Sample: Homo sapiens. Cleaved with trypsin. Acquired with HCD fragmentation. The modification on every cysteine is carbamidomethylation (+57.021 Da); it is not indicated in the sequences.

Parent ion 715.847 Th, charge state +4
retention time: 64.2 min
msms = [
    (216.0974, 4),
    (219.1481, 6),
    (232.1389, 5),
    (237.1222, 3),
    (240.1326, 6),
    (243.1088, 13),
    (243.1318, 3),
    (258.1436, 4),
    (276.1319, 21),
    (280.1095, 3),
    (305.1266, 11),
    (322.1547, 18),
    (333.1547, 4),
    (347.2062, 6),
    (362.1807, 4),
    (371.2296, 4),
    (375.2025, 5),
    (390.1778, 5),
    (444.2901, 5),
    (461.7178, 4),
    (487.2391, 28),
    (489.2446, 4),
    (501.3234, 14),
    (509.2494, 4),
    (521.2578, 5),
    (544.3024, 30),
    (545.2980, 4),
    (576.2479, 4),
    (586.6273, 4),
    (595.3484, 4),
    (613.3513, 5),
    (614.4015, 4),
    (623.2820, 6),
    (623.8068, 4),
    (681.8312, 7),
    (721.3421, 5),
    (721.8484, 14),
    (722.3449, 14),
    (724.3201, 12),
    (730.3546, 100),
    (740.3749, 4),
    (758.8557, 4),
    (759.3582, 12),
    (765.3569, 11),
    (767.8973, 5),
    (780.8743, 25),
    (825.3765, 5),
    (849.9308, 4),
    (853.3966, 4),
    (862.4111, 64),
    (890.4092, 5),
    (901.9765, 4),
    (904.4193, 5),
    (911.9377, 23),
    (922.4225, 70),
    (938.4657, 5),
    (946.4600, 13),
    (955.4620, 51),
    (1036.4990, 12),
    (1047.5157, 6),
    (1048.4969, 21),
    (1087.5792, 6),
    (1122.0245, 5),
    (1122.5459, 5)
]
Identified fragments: 501.3234 y4, 1087.5792 y9, 544.3024 y9^2, 681.8312 y11^2, 730.3546 y12^2, 487.2391 y12^3, 780.8743 y13^2, 862.4111 y14^2, 911.9377 y15^2, 955.4620 y16^2, 1048.4969 y17^2, 1122.0245 y18^2, 276.1319 b3, 375.2025 b4, 489.2446 b6, 721.3421 y12-H2O^2, 721.8484 y12-NH3^2, 853.3966 y14-H2O^2, 946.4600 y16-H2O^2, 347.2062 a4, 243.1088 int(QN), 333.1547 int(GQF), 390.1778 int(GGQF), 722.3449 y12-NH3^2 13C
Peptide call: AGFVGGQFWSVYTPCDTQNKDAVRR at M+1
Certainty: 90%
Modifications: only the fixed ones | Molecular formula: C126H187N37O38S | Matched intensity: 62% | Backbone bonds with an ion: 13 of 24 | Protein match: Dipeptidase 1 (DPEP1, P16444) | Observed mass: 2859.359 Da (M+1 peak) | Stretches of unproven order: A1-F3, C15-D16, T17-D21, A22-R25